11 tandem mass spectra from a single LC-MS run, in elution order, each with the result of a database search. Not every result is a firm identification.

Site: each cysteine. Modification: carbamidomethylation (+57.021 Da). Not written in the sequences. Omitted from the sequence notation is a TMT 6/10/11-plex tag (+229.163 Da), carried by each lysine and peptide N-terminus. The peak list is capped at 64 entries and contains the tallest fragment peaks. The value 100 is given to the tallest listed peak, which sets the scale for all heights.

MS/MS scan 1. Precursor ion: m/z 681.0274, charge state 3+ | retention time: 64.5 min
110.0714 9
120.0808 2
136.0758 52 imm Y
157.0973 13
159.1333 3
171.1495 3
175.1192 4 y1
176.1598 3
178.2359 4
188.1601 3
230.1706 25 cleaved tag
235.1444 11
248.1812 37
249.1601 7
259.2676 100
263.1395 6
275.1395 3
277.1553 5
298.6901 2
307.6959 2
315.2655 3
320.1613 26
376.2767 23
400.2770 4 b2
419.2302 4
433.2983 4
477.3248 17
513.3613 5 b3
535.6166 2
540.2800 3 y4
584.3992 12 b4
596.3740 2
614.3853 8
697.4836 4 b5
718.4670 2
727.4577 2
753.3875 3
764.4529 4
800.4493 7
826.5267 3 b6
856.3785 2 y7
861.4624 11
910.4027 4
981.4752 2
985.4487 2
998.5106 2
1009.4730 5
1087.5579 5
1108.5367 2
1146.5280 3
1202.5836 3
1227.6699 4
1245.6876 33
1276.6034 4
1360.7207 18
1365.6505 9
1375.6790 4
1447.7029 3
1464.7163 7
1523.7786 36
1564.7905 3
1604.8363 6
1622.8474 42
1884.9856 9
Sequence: GILALETQQNSDTTYR isolated at M+2 80%; or another sequence or form 20%

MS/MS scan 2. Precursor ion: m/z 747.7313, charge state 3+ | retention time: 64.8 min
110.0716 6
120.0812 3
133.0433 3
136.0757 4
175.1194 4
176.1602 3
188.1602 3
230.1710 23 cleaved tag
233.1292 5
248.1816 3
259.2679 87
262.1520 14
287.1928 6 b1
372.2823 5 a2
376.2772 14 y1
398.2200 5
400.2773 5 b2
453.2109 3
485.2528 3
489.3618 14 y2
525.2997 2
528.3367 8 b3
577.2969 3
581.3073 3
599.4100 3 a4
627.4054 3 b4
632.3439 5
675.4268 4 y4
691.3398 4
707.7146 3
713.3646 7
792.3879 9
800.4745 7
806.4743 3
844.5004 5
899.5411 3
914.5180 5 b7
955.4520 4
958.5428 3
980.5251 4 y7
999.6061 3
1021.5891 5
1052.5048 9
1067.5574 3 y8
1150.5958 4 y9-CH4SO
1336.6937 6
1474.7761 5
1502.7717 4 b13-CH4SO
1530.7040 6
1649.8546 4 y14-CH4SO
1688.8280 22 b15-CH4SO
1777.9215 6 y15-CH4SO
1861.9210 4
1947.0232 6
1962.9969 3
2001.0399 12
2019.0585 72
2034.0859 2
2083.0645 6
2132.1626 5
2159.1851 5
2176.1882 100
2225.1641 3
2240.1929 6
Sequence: GIQVGTEIM[Oxidation]SGPEADIK and a sodium ion in place of a proton (+21.982 Da), position not fixed by the fragments 40%; or another sequence or form 60%

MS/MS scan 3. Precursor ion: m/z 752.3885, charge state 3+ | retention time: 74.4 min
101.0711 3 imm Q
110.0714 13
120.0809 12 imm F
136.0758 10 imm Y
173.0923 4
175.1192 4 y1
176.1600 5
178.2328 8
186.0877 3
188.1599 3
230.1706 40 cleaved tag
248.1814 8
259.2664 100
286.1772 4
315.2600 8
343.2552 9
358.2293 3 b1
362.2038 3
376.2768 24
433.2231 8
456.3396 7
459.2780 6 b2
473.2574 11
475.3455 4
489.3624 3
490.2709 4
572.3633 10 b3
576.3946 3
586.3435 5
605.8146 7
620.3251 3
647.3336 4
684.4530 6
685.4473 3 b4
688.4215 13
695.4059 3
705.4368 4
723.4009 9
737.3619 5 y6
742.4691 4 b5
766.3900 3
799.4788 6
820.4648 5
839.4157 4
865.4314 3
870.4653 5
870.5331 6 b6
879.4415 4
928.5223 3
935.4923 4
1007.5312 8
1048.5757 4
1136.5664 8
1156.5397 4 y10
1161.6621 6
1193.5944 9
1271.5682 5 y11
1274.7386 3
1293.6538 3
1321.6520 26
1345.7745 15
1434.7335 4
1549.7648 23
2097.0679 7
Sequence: QTLLGQIN[Deamidated]GAYQSEQFAR isolated at M+1 80%; or QTLLGQ[Deamidated]IN[Deamidated]GAYQSEQFAR 5%; or another sequence or form 15%
Either deamidation, or the instrument picked a heavier isotope.
Protein match: Putative NAD(P)H nitroreductase YodC (yodC, P81102)

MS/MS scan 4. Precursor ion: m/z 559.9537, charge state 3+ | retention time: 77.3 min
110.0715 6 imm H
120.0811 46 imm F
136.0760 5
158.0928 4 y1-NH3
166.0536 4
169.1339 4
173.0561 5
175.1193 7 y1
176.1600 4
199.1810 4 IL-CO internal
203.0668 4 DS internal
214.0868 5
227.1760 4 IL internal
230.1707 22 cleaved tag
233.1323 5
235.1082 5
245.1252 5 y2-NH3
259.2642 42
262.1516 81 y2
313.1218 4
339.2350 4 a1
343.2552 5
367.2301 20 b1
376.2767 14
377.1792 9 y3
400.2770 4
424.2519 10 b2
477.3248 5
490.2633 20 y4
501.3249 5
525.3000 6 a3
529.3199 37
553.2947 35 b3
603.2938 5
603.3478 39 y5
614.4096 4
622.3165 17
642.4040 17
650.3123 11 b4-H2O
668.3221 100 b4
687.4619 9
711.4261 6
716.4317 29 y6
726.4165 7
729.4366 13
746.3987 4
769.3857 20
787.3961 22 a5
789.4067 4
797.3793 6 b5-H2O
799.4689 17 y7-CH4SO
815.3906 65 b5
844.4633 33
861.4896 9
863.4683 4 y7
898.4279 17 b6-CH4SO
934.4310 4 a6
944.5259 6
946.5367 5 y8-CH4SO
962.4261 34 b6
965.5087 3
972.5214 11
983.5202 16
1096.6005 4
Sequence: HGEN[Deamidated]FM[Oxidation]ILLDSR 99%
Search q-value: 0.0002; Protein match: Small ribosomal subunit protein uS4 (rpsD, P21466)

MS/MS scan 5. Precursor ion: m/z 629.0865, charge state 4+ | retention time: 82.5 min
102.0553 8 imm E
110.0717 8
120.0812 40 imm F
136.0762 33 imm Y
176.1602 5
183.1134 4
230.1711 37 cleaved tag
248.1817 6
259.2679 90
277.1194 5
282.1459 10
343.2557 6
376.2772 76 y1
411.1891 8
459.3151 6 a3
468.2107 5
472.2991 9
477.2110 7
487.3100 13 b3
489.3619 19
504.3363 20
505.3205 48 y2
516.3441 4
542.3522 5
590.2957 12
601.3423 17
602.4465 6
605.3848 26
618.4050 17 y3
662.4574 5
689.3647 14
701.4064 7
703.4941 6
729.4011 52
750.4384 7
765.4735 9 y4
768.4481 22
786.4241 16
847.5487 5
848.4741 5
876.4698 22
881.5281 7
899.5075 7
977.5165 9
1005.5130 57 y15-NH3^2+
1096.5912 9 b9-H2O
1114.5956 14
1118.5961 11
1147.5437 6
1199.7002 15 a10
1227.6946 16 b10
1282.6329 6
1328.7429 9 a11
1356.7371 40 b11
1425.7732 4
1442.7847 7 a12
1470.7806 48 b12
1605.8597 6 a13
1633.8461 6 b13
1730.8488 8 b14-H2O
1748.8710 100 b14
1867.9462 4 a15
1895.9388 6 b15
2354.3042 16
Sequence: TVGN[Deamidated]RGPTTLENYDFLEK 85%; or another sequence or form 15%
Protein match: Catalase X (katX, P94377)

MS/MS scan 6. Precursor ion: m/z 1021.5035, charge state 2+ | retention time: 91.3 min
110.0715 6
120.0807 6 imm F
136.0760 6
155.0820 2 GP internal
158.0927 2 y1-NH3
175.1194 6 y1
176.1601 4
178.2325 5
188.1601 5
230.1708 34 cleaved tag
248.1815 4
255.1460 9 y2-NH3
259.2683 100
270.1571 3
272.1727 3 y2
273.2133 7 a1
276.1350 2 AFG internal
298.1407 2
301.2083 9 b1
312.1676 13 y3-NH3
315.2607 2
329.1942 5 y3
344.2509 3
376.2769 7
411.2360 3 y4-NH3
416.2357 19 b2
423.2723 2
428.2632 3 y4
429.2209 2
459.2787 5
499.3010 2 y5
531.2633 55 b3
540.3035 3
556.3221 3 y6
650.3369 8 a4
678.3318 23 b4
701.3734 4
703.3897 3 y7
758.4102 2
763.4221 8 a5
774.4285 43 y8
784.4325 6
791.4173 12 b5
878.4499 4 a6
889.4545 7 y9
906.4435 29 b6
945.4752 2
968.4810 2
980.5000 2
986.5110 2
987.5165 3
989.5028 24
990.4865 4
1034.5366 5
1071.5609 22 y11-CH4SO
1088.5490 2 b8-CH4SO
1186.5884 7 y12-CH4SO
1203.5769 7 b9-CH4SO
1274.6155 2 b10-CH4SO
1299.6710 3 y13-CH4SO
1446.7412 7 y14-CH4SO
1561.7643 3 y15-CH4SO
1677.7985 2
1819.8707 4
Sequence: ADDFIDM[Oxidation]VDAFGAVGPR isolated at M+1 99%
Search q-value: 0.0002; Protein match: Fatty-acid peroxygenase (cypC, O31440)

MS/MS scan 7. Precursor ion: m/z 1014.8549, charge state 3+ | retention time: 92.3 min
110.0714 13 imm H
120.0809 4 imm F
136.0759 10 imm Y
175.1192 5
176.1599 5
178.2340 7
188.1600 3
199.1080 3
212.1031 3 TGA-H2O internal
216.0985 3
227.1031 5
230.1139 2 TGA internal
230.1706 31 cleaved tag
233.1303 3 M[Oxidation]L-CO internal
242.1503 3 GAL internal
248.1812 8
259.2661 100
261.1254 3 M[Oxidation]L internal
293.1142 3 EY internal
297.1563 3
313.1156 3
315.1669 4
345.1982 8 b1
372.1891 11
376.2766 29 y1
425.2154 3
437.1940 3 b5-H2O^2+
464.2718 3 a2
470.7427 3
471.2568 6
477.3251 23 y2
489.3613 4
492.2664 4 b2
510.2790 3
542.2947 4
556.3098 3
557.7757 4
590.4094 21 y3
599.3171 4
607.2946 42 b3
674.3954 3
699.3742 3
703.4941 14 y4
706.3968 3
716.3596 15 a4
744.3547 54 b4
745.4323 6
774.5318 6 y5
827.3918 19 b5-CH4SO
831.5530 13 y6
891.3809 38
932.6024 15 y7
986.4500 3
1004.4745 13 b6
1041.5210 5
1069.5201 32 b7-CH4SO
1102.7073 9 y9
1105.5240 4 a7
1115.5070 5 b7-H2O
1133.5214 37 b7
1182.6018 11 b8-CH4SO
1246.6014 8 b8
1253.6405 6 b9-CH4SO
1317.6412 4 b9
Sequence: DFDHM[Oxidation]LEIANN[Deamidated]TEYGLTGALLTK isolated at M+1 45%; or DFDHM[Oxidation]LEIAN[Deamidated]NTEYGLTGALLTK isolated at M+1 35%; or DFDHM[Oxidation]LEIAN[Deamidated]N[Deamidated]TEYGLTGALLTK 5%
Either deamidation, or the instrument picked a heavier isotope.
Protein match: 1-pyrroline-5-carboxylate dehydrogenase (rocA, P39634)

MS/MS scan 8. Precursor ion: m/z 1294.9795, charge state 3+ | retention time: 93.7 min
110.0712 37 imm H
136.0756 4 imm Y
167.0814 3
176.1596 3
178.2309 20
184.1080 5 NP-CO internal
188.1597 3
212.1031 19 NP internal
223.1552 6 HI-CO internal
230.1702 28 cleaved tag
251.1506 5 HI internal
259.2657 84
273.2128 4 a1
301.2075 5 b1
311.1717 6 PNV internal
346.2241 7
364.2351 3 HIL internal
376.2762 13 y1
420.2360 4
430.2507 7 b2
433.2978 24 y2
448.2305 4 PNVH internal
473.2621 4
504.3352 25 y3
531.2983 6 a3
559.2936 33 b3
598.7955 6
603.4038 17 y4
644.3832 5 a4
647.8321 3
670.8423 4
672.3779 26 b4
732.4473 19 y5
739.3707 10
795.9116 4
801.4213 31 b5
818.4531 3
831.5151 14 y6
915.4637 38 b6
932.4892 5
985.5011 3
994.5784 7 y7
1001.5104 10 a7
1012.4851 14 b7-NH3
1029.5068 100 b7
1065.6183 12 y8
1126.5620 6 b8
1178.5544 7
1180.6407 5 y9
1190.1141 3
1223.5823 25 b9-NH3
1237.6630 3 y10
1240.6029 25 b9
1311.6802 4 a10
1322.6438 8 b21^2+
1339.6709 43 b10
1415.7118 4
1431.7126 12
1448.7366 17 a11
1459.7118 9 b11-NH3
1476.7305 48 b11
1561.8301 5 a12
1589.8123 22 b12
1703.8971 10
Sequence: AEEIENNPNVHILLGYDCEGFGDAYVEVAGK isolated at M+2 99%
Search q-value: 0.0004; Protein match: General stress protein 26 (ydaG, P80238)

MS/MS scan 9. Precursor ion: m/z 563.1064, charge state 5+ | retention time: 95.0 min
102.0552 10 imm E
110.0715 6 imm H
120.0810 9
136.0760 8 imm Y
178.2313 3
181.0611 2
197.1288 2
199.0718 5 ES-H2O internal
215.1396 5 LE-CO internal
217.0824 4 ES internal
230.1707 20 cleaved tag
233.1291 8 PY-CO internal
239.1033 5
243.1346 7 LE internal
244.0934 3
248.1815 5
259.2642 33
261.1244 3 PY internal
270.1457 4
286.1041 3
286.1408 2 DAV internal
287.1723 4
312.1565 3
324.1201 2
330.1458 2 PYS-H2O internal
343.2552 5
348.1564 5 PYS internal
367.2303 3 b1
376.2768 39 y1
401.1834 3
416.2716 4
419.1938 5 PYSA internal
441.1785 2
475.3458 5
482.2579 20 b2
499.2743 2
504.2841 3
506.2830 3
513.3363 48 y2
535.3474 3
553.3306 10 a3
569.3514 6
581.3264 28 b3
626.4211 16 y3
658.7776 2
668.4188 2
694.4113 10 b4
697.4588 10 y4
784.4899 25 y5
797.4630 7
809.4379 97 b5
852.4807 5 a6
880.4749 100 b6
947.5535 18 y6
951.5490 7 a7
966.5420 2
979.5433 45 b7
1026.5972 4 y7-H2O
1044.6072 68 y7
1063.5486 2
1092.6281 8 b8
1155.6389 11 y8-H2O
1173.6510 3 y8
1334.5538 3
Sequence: HDVIDAVLESSELEPYSALHK isolated at M+1 99%
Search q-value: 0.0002; Protein match: Glycine--tRNA ligase beta subunit (glyS, P54381)

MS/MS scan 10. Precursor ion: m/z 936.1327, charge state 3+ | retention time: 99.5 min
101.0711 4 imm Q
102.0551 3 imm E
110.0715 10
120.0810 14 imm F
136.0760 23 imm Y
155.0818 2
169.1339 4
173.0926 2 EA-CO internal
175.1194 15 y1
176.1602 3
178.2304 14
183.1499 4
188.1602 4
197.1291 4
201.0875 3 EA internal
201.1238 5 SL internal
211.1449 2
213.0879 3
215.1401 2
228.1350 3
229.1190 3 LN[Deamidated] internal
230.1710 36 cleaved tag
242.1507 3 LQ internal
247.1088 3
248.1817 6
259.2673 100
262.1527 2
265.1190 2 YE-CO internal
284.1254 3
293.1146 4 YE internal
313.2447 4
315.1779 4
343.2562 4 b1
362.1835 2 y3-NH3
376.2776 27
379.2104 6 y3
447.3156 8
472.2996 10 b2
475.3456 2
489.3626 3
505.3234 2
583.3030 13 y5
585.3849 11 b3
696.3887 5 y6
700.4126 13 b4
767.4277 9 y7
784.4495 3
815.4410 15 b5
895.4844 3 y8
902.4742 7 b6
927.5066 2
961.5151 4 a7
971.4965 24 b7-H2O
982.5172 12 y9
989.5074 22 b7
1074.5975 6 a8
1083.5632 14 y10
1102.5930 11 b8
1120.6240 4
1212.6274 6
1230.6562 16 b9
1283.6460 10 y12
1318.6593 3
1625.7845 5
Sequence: LELN[Deamidated]DSSLQYEAETSQALGFGFR isolated at M+1 90%
Protein match: Elongation factor 4 (lepA, P37949)

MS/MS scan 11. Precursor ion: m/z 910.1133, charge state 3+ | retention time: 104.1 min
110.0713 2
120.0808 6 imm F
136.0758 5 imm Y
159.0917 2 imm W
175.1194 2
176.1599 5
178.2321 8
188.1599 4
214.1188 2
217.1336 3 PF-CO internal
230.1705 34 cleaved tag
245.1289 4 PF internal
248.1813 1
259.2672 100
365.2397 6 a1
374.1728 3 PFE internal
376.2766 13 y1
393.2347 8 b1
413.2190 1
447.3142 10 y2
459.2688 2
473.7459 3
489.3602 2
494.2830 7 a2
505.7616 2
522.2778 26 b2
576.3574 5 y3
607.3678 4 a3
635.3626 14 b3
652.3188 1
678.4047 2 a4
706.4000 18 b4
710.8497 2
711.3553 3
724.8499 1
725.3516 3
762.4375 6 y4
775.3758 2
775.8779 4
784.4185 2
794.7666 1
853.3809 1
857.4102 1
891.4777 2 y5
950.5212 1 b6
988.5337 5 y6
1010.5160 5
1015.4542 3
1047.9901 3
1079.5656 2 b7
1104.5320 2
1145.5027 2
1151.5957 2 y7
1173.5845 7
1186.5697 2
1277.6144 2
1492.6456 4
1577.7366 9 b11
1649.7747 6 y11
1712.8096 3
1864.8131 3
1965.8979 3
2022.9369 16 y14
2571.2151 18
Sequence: YELAPFEAFEEYPEWEAK with a sodium ion in place of a proton (+21.982 Da) (unlocalised) 90%
Protein match: Aminopeptidase AmpS (ampS, P39762)

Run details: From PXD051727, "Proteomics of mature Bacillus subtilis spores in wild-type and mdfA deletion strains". This sample is of Bacillus subtilis PY79 origin. Spores lysed in 8 M urea, reduced with TCEP, alkylated with chloroacetamide, digested with LysC and trypsin, C18 desalted, TMT10plex labelled, high-pH reversed-phase fractionated into 8 fractions; nano-UPLC C18 with Orbitrap Fusion Lumos HCD data-dependent acquisition. Enzyme: trypsin.